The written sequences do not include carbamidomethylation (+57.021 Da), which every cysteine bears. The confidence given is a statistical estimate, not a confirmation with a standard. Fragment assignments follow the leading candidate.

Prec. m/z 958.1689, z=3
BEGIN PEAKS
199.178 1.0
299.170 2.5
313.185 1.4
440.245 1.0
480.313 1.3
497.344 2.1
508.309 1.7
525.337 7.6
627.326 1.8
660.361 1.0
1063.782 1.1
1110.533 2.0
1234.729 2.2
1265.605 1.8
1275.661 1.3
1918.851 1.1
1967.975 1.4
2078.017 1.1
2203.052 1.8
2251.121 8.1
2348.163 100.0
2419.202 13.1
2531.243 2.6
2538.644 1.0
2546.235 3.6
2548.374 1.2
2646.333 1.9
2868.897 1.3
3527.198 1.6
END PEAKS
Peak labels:
660.361 → y5
1967.975 → y16
2251.121 → y19
2348.163 → y20
2419.202 → y21
2646.333 → y23
525.337 → b5
1265.605 → y22-NH3(2+)
508.309 → b5-NH3
199.178 → a2
497.344 → a5
299.170 → int VQA
Possible sequences:
  LLVQAPPGEFVNAFDDLCLLIRDEK (prob. 90%)
Modifications: only the fixed ones | Explained intensity: 84% | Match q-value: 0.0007 | Protein: F-actin-capping protein subunit alpha-3 (Capza3, P70190) | Observed mass: 2871.485 Da | Order not shown by the fragments: V3-Q4, P7-E9, F10-L20, I21-K25

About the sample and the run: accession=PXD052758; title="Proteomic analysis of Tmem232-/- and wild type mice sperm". This sample is of Mus musculus origin. Conditions of this sample: material: sperm from caudal epididymis; time: 8 weeks old; multiplexed genotypes: Tmem232 knockout and wild type. The protease here was trypsin. Tandem mass spectra were obtained on timsTOF Pro. Processing: isotope clusters collapsed and converted to charge 1; other peaks left as measured.